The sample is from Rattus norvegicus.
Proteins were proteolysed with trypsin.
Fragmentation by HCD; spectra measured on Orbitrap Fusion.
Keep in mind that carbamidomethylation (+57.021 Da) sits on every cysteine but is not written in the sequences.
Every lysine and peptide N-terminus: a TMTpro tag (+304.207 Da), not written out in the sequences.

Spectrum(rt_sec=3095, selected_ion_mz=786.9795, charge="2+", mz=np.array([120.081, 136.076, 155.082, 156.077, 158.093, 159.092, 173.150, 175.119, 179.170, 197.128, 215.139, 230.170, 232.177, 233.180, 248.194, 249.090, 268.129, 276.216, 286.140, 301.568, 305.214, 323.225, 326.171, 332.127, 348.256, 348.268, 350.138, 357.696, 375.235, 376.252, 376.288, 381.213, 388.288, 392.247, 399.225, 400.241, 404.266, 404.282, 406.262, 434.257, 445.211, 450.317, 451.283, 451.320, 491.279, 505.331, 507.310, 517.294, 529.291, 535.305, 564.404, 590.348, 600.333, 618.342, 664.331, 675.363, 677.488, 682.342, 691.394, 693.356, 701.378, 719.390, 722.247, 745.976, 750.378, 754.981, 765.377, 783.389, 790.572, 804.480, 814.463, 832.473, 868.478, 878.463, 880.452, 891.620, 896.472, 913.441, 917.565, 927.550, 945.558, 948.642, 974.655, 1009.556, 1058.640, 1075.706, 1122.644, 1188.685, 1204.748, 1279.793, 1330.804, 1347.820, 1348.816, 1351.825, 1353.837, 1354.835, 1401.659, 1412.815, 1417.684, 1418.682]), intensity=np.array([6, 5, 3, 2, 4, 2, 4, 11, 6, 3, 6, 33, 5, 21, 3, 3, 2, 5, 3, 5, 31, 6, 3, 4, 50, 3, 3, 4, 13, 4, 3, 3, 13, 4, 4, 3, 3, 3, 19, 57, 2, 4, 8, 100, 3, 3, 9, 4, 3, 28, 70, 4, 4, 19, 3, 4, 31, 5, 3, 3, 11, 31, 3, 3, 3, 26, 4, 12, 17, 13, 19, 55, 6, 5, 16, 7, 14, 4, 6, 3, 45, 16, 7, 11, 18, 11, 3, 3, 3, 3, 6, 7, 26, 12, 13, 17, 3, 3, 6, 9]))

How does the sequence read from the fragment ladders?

For precursor m/z 786.9795 and charge 2+: neutral mass 1571.944 Da.

y ladder, read from the C-terminal end, beginning with water plus a proton (19.018):
y1 451.320: +432.302 = K(+304.21)
y2 564.404: +113.084 = L/I
y3 677.488: +113.084 = L/I
y4 790.572: +113.084 = L/I
y5 891.620: +101.048 = T
The whole peptide (MH+) lies 681.33 above the last y ion, matching an unresolved gap

b series | from N-terminus | start H+ (1.007):
b1 434.257: +433.250 = E with the terminal +304.21
b2 535.305: +101.048 = T
b3 682.342: +147.037 = M(+15.99)
b4 783.389: +101.047 = T
b5 896.472: +113.083 = L/I
b6 1009.556: +113.084 = L/I
b7 1122.644: +113.088 = L/I
MH+ less water exceeds the last b ion by 432.30, corresponding to K(+304.21)

Spectrum assigned to ETM[Oxidation]TLILK (calc. 1571.945 Da). Note that the steps do not separate L from I.

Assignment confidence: high
What each peak is: 451.320 y1, 564.404 y2, 677.488 y3, 790.572 y4, 891.620 y5, 434.257 b1, 535.305 b2, 682.342 b3, 783.389 b4, 896.472 b5, 1009.556 b6, 1122.644 b7, 974.655 y6-CH4SO, 1075.706 y7-CH4SO, 517.294 b2-H2O, 618.342 b3-CH4SO, 664.331 b3-H2O, 719.390 b4-CH4SO, 765.377 b4-H2O, 832.473 b5-CH4SO, 878.463 b5-H2O, 945.558 b6-CH4SO, 1058.640 b7-CH4SO, 406.262 a1, 507.310 a2, 868.478 a5, 754.981 precursor-CH4SO^2+, 332.127 int. TM[Oxidation]T-H2O, 350.138 int. TM[Oxidation]T, 305.214 cleaved tag